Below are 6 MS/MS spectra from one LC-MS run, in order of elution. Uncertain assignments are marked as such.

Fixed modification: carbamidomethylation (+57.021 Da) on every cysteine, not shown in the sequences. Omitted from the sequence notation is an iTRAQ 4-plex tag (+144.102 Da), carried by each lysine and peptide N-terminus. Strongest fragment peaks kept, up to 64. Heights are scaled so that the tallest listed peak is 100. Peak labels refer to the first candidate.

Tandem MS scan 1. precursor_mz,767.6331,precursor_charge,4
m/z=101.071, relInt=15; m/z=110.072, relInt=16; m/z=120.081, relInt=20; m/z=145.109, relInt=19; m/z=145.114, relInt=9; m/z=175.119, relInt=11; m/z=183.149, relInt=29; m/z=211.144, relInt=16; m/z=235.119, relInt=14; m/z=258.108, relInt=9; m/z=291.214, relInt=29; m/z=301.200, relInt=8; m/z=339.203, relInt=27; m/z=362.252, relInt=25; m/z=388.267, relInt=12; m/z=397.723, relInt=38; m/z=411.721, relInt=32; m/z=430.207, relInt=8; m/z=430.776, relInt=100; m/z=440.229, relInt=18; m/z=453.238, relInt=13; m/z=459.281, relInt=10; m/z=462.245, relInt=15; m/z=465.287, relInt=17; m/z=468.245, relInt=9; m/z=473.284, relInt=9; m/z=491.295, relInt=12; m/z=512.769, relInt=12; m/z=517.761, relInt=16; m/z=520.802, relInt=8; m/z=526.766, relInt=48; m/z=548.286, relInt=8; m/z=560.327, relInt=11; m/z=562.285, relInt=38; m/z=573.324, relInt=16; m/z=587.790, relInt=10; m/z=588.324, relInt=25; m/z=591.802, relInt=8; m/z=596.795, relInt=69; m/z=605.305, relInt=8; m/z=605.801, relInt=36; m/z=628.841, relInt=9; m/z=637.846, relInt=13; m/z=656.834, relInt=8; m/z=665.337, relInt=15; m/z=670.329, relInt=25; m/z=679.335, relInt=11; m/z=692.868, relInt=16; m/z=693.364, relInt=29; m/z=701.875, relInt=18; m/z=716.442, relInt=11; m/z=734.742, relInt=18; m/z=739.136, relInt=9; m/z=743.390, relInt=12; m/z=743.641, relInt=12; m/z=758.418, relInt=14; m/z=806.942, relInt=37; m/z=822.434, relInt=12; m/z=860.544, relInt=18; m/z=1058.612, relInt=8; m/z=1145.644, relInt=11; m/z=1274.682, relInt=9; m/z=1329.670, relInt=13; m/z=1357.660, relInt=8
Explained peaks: 291.214 (y1 +K), 362.252 (y2 +A), 491.295 (y3 +E), 860.544 (y5 +PK), 430.776 (y5^2+), 459.281 (b3 +ASR), 588.324 (b4 +E), 822.434 (b6 +PH), 411.721 (b6^2+), 462.245 (b7^2+ +T), 526.766 (b8^2+ +E), 562.285 (b9^2+ +A), 605.801 (b10^2+ +S), 1357.660 (b11 +F), 679.335 (b11^2+), 473.284 (y3-18), 465.287 (y6-98^2+), 1058.612 (y7-98), 1145.644 (y8-98), 573.324 (y8-98^2+), 1274.682 (y9-98), 637.846 (y9-98^2+), 701.875 (y10-98^2+), 758.418 (y11-98^2+), 806.942 (y12-98^2+), 453.238 (b7-18^2+), 517.761 (b8-18^2+), 596.795 (b10-18^2+), 670.329 (b11-18^2+), 560.327 (a4), 1329.670 (a11), 183.149 (int PL-28), 211.144 (int PL), 235.119 (int PH), 258.108 (int QE), 339.203 (int PLQ), 468.245 (int PLQE), 101.071 (Imm-Q), 110.072 (Imm-H), 120.081 (Imm-F), 145.109 (intact tag)
Potential peptides: {"ASREPHTEASFPLQESES(ph)PKEAK": "98%"}
Modifications: phosphorylation on S18; Formula: C121[13C]9H208N34[15N]3O46P; Monoisotopic mass: 3066.5025 Da; Error: +0.3 ppm; Bonds covered: 12 of 22; Protein: Syncoilin (Sync, Q9EPM5)

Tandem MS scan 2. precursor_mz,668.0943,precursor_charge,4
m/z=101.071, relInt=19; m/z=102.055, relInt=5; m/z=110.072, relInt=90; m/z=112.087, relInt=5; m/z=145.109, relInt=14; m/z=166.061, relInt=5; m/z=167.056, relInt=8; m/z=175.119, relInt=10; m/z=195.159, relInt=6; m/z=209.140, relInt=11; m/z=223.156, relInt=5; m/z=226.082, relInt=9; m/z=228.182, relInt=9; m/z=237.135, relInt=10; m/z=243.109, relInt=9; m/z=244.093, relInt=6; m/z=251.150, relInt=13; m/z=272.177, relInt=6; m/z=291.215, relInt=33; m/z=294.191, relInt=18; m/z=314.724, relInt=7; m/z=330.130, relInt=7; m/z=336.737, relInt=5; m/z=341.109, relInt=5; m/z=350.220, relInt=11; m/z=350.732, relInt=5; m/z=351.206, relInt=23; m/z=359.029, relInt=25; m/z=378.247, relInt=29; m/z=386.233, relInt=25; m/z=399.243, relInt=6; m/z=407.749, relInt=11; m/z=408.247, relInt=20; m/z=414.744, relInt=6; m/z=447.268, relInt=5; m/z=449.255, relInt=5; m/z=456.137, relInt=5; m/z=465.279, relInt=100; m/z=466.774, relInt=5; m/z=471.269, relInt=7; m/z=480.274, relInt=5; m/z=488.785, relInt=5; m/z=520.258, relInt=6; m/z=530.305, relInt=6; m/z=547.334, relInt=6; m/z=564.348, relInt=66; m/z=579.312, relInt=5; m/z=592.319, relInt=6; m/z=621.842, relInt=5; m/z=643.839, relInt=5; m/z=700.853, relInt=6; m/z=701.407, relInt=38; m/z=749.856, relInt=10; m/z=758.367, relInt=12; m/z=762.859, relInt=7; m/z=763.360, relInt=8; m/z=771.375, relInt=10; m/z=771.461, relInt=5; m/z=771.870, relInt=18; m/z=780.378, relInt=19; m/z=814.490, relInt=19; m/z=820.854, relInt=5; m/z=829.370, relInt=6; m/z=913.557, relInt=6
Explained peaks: 291.215 (y1 +K), 378.247 (y2 +S), 465.279 (y3 +S), 564.348 (y4 +V), 701.407 (y5 +H), 351.206 (y5^2+), 814.490 (y6 +L), 407.749 (y6^2+), 913.557 (y7 +V), 621.842 (y10^2+ +DDV), 829.370 (b12^2+), 447.268 (y3-18), 294.191 (b3-98^2+), 350.732 (b4-98^2+), 408.247 (b5-98^2+), 480.274 (b7-98^2+), 520.258 (b7-18^2+), 780.378 (b12-98^2+), 820.854 (b12-17^2+), 209.140 (int HV-28), 223.156 (int LH-28), 237.135 (int HV), 243.109 (int QN), 244.093 (int QD), 251.150 (int LH), 330.130 (int DDV), 350.220 (int VLH), 101.071 (Imm-Q), 110.072 (Imm-H), 145.109 (intact tag)
Potential peptides: {"KTS(ph)LDGSQNQDDVVLHVSSK": "70%", "KT(ph)SLDGSQNQDDVVLHVSSK": "30%"}
Localization is not certain.
Protein: Neuron navigator 3 (Nav3, Q80TN7)

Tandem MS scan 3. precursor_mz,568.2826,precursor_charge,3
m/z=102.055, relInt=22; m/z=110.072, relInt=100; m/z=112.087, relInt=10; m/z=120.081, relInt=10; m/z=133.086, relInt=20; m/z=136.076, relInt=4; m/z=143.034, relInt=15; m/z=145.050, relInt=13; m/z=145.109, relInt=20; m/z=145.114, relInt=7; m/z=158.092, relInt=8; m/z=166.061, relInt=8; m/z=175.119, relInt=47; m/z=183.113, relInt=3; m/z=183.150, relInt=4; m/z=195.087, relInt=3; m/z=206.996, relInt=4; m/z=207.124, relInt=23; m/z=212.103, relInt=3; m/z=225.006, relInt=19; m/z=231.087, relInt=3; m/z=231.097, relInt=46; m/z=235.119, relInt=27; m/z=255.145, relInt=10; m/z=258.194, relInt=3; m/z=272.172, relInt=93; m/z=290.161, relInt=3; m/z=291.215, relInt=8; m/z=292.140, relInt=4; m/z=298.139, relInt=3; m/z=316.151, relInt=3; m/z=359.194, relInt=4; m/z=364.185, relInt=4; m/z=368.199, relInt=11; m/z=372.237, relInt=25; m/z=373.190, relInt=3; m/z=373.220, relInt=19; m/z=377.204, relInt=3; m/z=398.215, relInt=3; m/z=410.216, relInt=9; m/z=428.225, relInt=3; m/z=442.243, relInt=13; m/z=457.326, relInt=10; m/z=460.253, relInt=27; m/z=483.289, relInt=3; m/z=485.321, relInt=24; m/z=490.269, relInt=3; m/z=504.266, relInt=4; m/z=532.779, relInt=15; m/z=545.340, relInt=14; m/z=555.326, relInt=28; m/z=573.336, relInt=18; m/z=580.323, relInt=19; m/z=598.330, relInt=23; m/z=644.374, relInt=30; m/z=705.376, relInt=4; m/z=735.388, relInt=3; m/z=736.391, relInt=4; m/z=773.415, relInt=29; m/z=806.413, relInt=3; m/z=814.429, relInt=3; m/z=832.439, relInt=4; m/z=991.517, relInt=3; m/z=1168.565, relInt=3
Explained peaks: 175.119 (y1 +R), 272.172 (y2 +P), 258.194 (b1 +L), 373.220 (b2 +D), 460.253 (b3 +S), 573.336 (b4 +L), 644.374 (b5 +A), 773.415 (b6 +E), 504.266 (b8^2+ +PH), 532.779 (b9^2+ +G), 158.092 (y1-17), 255.145 (y2-17), 428.225 (y4-98), 598.330 (y6-98), 735.388 (y7-98), 368.199 (y7-98^2+), 832.439 (y8-98), 442.243 (b3-18), 555.326 (b4-18), 545.340 (a4), 195.087 (int HG), 207.124 (int PH-28), 235.119 (int PH), 292.140 (int PHG), 298.139 (int AEP), 316.151 (int DSL), 102.055 (Imm-E), 110.072 (Imm-H), 112.087 (Imm-R-17), 145.109 (intact tag)
Potential peptides: {"LDSLAEPHGLSS(ph)PR": "95%", "LDSLAEPHGLS(ph)SPR": "5%"}
Localization is not certain.
Modifications: phosphorylation on S12; Formula: C67[13C]3H116N20[15N]O26P; Monoisotopic mass: 1701.8209 Da; Error: +3.0 ppm; Bonds covered: 10 of 13; Protein: Rho guanine nucleotide exchange factor 5 (Arhgef5, E9Q7D5)

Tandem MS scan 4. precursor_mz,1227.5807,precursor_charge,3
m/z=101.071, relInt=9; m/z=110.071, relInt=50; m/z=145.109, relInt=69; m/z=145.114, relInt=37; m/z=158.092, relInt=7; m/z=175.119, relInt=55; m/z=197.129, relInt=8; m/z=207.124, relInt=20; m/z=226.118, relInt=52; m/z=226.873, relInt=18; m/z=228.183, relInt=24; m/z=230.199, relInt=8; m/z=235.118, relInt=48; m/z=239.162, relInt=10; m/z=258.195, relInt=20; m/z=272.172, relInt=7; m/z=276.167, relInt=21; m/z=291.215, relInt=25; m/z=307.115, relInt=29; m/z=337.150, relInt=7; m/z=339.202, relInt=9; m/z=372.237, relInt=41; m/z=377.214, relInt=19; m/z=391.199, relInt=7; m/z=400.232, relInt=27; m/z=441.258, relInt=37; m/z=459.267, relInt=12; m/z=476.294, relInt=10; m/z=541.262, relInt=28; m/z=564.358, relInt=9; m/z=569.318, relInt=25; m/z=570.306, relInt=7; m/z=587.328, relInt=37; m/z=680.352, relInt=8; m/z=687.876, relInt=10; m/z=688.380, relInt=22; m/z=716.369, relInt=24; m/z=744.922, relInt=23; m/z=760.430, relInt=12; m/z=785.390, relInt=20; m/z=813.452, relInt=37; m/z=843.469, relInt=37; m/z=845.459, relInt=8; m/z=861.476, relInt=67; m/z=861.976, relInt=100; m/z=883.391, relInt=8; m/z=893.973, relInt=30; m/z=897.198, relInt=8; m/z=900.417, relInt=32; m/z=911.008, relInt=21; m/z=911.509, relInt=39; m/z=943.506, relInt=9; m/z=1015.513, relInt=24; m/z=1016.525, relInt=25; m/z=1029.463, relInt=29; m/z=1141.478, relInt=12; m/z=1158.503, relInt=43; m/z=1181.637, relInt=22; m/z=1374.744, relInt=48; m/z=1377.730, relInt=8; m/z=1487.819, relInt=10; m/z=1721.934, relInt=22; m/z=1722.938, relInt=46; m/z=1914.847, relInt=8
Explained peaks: 175.119 (y1 +R), 276.167 (y2 +T), 377.214 (y3 +T), 760.430 (y7), 258.195 (b1 +L), 372.237 (b2 +N), 459.267 (b3 +S), 587.328 (b4 +Q), 716.369 (b5 +E), 158.092 (y1-17), 843.469 (y8-64), 1015.513 (y10-64), 1374.744 (y12-64), 1721.934 (y15-64), 441.258 (b3-18), 569.318 (b4-18), 570.306 (b4-17), 785.390 (b6-98), 900.417 (b7-98), 1029.463 (b8-98), 1158.503 (b9-98), 230.199 (a1), 688.380 (a5), 339.202 (int PQI), 541.262 (int PQISD), 101.071 (Imm-Q), 110.071 (Imm-H), 145.109 (intact tag), 1016.525 (y10-64 iso1), 1722.938 (y15-64 iso1)
Potential peptides: {"LNSQES(ph)DEEPQISDVPHISKGDM(ox)AAQITTR": "90%"}
Modifications: phosphorylation on S6 and oxidation on M23; Formula: C144[13C]6H247N42[15N]2O59PS; Monoisotopic mass: 3679.7280 Da; Error: -2.1 ppm; Bonds covered: 9 of 29; Protein: Microtubule-actin cross-linking factor 1, isoforms 1/2/3/4 (Macf1, Q9QXZ0)

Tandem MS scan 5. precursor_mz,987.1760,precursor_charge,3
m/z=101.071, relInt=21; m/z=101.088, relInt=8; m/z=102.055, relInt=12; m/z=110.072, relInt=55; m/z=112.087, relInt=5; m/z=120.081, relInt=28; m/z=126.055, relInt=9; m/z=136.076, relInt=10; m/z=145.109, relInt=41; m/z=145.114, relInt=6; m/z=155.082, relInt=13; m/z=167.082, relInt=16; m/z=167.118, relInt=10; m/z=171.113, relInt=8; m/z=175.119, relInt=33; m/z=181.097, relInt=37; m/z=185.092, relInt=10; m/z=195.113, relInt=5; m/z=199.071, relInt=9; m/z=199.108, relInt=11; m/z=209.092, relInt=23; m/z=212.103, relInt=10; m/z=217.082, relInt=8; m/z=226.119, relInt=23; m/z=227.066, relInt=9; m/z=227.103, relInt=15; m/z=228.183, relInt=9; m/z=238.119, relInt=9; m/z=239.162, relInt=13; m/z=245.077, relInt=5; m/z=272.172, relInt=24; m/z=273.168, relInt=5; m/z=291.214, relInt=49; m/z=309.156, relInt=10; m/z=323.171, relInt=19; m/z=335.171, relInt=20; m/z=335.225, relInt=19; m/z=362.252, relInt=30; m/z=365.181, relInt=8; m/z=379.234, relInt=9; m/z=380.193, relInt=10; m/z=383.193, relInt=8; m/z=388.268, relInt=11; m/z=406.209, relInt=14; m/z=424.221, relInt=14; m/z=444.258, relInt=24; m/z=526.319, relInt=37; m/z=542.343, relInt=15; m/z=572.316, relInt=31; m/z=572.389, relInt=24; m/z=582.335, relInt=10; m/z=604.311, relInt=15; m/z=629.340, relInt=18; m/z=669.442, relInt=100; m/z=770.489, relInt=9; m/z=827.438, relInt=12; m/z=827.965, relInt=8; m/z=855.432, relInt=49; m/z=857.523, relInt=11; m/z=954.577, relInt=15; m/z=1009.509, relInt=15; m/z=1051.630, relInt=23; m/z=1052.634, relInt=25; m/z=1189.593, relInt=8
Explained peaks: 291.214 (y1 +K), 362.252 (y2 +A), 572.389 (y4 +PL), 669.442 (y5 +P), 335.225 (y5^2+), 770.489 (y6 +T), 857.523 (y7 +S), 954.577 (y8 +P), 1051.630 (y9 +P), 526.319 (y9^2+), 444.258 (b3 +LGE), 572.316 (b4 +Q), 629.340 (b5 +G), 855.432 (b7 +PE), 1009.509 (b9 +PG), 827.965 (y15-98^2+), 1189.593 (b11-18), 827.438 (a7), 155.082 (int GP), 167.082 (int PS-18), 167.118 (int PP-28), 171.113 (int PT-28), 181.097 (int PT-18), 185.092 (int PS), 195.113 (int PP), 199.108 (int PT), 209.092 (int PE-18), 226.119 (int PQ), 227.103 (int PE), 323.171 (int PPQ), 379.234 (int PPLA), 383.193 (int TPPS), 424.221 (int TPPQ), 101.071 (Imm-Q), 102.055 (Imm-E), 145.109 (intact tag), 1052.634 (y9 iso1)
Potential peptides: {"LGEQGPEPGPTPPQT(ph)PTPPSTPPLAK": "60%", "LGEQGPEPGPTPPQTPT(ph)PPSTPPLAK": "35%", "LGEQGPEPGPT(ph)PPQTPTPPSTPPLAK": "5%"}
Localization is not certain.
Protein: Rho GTPase-activating protein 17 (Arhgap17, Q3UIA2)

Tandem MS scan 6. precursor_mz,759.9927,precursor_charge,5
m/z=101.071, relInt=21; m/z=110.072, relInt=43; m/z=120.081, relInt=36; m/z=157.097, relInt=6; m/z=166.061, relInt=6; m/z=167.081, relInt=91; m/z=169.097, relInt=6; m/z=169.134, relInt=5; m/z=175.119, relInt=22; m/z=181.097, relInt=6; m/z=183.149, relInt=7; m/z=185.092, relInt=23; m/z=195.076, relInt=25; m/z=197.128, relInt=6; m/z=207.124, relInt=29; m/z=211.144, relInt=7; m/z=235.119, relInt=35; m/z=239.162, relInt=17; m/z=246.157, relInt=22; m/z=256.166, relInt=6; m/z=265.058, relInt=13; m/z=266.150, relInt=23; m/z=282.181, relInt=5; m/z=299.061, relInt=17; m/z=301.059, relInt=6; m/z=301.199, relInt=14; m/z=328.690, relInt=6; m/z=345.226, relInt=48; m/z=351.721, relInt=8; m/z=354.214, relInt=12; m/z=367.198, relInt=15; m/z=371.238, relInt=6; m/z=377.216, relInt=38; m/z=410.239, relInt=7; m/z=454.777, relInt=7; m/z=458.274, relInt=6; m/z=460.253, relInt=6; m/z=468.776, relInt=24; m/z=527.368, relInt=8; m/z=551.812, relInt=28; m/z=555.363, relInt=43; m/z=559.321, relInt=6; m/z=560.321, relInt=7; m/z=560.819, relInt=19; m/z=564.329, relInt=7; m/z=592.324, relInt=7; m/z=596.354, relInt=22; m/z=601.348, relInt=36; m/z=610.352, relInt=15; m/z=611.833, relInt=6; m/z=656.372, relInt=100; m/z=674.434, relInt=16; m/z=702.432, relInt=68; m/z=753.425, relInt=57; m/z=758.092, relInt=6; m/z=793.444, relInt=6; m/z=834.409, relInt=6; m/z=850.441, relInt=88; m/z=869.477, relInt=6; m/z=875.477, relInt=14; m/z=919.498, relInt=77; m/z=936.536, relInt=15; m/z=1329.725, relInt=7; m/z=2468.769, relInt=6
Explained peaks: 175.119 (y1 +R), 371.238 (y3 +PV), 458.274 (y4 +S), 559.321 (y5 +T), 656.372 (y6 +P), 328.690 (y6^2+), 753.425 (y7 +P), 377.216 (y7^2+), 246.157 (b1 +T), 345.226 (b2 +V), 555.363 (b4 +PL), 702.432 (b5 +F), 936.536 (b7 +PH), 468.776 (b7^2+), 354.214 (y3-17), 919.498 (y9-98), 460.253 (y9-98^2+), 551.812 (b9-98^2+), 601.348 (b10-98^2+), 793.444 (b14-98^2+), 527.368 (a4), 674.434 (a5), 157.097 (int PS-28), 167.081 (int PS-18), 169.097 (int PA), 169.134 (int VP-28), 183.149 (int PL-28), 185.092 (int PS), 197.128 (int VP), 207.124 (int PH-28), 211.144 (int PL), 235.119 (int PH), 265.058 (int PS(ph)), 282.181 (int PAL), 410.239 (int PALQ), 592.324 (int PLFPH), 101.071 (Imm-Q), 110.072 (Imm-H), 120.081 (Imm-F)
Potential peptides: {"TVPLFPHPS(ph)VPSLSPTESKPALQPS(ph)PPTSPVR": "40%", "TVPLFPHPSVPSLS(ph)PTESKPALQPS(ph)PPTSPVR": "35%", "TVPLFPHPSVPS(ph)LSPTESKPALQPS(ph)PPTSPVR": "10%", "other": "15%"}
Localization is not certain.
Protein: Pleckstrin homology domain-containing family A member 7 (Plekha7, Q3UIL6)

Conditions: Sample species: Mus musculus. The study asks how type I interferon (IFN-α) changes protein phosphorylation in the brain. Primary mouse microglia and astrocytes were treated with IFN-α for 0, 5, 15 and 30 min, and cerebella of transgenic GIFN39 mice with brain-targeted IFN-α production were compared with wild-type mice. Conditions were multiplexed with isobaric labels, and peptides were split into phospho-enriched and non-phosphorylated populations with HILIC fractionation. Urea/thiourea lysis, reduction/alkylation, trypsin digestion, 4-plex iTRAQ labelling, phosphopeptide enrichment into single, multi and non-phosphorylated pools, offline HILIC fractionation (10 fractions), DDA on Q Exactive Plus. Sample details: material: primary astrocytes; extract: singly phosphorylated peptides; fraction: 2. Digest: trypsin.